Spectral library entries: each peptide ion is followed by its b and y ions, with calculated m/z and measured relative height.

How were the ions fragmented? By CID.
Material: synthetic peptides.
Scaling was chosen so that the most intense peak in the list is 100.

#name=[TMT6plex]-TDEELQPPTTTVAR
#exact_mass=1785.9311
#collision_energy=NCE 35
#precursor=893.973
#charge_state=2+
"m/e","I(rel)","ion"
"331.218","3","b_1"
"446.245","27","b_2"
"547.320","5","y_5"
"575.287","11","b_3"
"704.330","26","b_4"
"745.420","6","y_7"
"817.414","23","b_5"
"842.473","100","y_8"
"945.473","87","b_6"
"970.532","13","y_9"
"1042.525","2","b_7"
"1083.616","16","y_10"
"1212.658","10","y_11"
"1341.674","17","b_10"
"1456.728","4","y_13"
"1612.827","3","b_13"

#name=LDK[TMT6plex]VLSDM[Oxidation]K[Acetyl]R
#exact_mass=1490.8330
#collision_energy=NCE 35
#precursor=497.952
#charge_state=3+
"m/e","I(rel)","ion"
"175.119","5","y_1"
"229.118","5","b_2"
"293.692","15","b_3++"
"343.226","21","b_4++"
"345.224","3","y_2"
"399.768","44","b_5++"
"404.205","27","y_6++"
"443.284","6","b_6++"
"453.739","2","y_7++"
"500.797","2","b_7++"
"574.315","3","b_8++"
"586.376","33","b_3"
"607.287","16","y_4"
"632.368","10","y_8++"
"659.368","39","b_9++"
"685.445","30","b_4"
"689.882","2","y_9++"
"694.319","100","y_5"
"798.529","4","b_5"
"807.403","28","y_6"

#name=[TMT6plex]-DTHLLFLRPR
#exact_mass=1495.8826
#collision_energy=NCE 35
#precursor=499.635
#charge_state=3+
"m/e","I(rel)","ion"
"175.119","34","y_1"
"214.640","4","y_3++"
"271.182","7","y_4++"
"272.172","14","y_2"
"292.156","41","b_3++"
"344.716","20","y_5++"
"345.197","89","b_1"
"348.698","55","b_4++"
"401.258","14","y_6++"
"405.240","34","b_5++"
"428.273","27","y_3"
"446.245","46","b_2"
"457.800","38","y_7++"
"478.774","89","b_6++"
"526.330","11","y_8++"
"535.316","5","b_7++"
"541.357","14","y_4"
"576.854","100","y_9++"
"583.304","71","b_3"
"613.366","73","b_8++"
"661.893","52","b_9++"
"688.425","32","y_5"
"696.388","9","b_4"
"801.509","16","y_6"
"809.472","4","b_5"
"914.593","4","y_7"

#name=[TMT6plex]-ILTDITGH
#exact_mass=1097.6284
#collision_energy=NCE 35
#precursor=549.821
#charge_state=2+
"m/e","I(rel)","ion"
"156.077","10","y_1"
"213.098","28","y_2"
"214.119","2","y_4++"
"314.146","23","y_3"
"343.254","17","b_1"
"378.698","2","y_7++"
"427.230","47","y_4"
"456.338","12","b_2"
"542.257","3","y_5"
"557.386","3","b_3"
"643.305","5","y_6"
"672.413","95","b_4"
"756.389","13","y_7"
"785.497","48","b_5"
"886.545","55","b_6"
"943.566","100","b_7"

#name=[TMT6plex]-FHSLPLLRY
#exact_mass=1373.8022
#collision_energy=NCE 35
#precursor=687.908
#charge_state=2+
"m/e","I(rel)","ion"
"338.182","4","y_2"
"357.710","7","b_4++"
"377.239","41","b_1"
"406.237","6","b_5++"
"451.266","3","y_3"
"462.779","11","b_6++"
"499.793","9","y_8++"
"514.298","24","b_2"
"519.321","8","b_7++"
"564.350","2","y_4"
"597.371","100","b_8++"
"601.330","31","b_3"
"661.403","43","y_5"
"714.414","47","b_4"
"774.487","17","y_6"
"811.466","2","b_5"
"861.519","42","y_7"
"924.550","12","b_6"
"998.578","59","y_8"
"1037.635","11","b_7"

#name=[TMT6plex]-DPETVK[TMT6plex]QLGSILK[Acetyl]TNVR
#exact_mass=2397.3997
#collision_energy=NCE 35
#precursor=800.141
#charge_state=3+
"m/e","I(rel)","ion"
"345.197","20","b_1"
"486.795","1","y_8++"
"489.278","4","y_4"
"564.837","6","b_6++"
"571.292","5","b_3"
"571.848","2","y_10++"
"628.866","14","b_7++"
"659.383","6","y_5"
"672.340","4","b_4"
"685.408","14","b_8++"
"713.919","6","b_9++"
"757.435","16","b_10++"
"771.409","10","b_5"
"772.468","18","y_6"
"813.977","5","b_11++"
"814.506","11","y_12++"
"864.041","5","y_13++"
"870.519","12","b_12++"
"885.552","5","y_7"
"914.565","13","y_14++"
"955.572","9","b_13++"
"972.584","6","y_8"
"979.086","2","y_15++"
"1006.096","4","b_14++"
"1027.612","100","y_16++"
"1029.605","21","y_9"
"1063.117","3","b_15++"
"1112.651","11","b_16++"
"1128.667","1","b_6"
"1142.689","7","y_10"
"1270.748","5","y_11"

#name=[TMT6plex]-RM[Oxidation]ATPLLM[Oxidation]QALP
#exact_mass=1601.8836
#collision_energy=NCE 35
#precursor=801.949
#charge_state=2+
"m/e","I(rel)","ion"
"588.328","1","b_8++"
"652.357","4","b_9++"
"688.370","35","y_6"
"705.392","3","b_4"
"744.417","100","b_11++"
"1028.612","2","b_7"

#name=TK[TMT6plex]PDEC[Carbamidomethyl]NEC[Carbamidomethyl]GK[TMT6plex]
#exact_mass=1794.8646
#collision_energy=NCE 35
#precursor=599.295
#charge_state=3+
"m/e","I(rel)","ion"
"230.160","6","b_2++"
"297.168","6","y_3++"
"361.689","2","y_4++"
"376.276","11","y_1"
"400.721","4","b_5++"
"418.710","5","y_5++"
"433.297","51","y_2"
"459.313","61","b_2"
"480.737","22","b_6++"
"498.726","10","y_6++"
"537.758","9","b_7++"
"556.366","2","b_3"
"563.247","14","y_7++"
"602.279","2","b_8++"
"669.287","100","y_9++"
"671.393","6","b_4"
"682.295","23","b_9++"
"710.805","10","b_10++"
"722.370","13","y_4"
"800.435","8","b_5"
"836.413","5","y_5"
"960.466","7","b_6"
"996.444","2","y_6"
"1074.509","6","b_7"
"1203.551","2","b_8"

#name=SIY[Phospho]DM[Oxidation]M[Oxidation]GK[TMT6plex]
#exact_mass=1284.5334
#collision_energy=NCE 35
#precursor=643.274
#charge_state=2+
"m/e","I(rel)","ion"
"201.123","3","b_2"
"364.188","15","y_4++"
"376.276","18","y_1"
"421.701","4","y_5++"
"433.297","67","y_2"
"444.153","32","b_3"
"543.216","100","y_6++"
"559.180","16","b_4"
"580.333","40","y_3"
"599.758","3","y_7++"
"706.215","8","b_5"
"727.368","21","y_4"
"842.395","48","y_5"
"853.251","10","b_6"
"910.272","3","b_7"
"1085.425","18","y_6"

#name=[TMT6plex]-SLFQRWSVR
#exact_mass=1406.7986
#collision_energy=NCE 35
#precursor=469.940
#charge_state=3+
"m/e","I(rel)","ion"
"175.119","39","y_1"
"274.187","18","y_2"
"317.202","4","b_1"
"352.204","4","y_5++"
"361.219","20","y_3"
"416.233","3","y_6++"
"430.286","52","b_2"
"431.261","45","b_5++"
"489.767","9","y_7++"
"524.300","7","b_6++"
"546.309","10","y_8++"
"547.299","55","y_4"
"567.817","95","b_7++"
"577.355","34","b_3"
"617.351","100","b_8++"
"705.413","12","b_4"
"831.458","4","y_6"
"1134.626","2","b_7"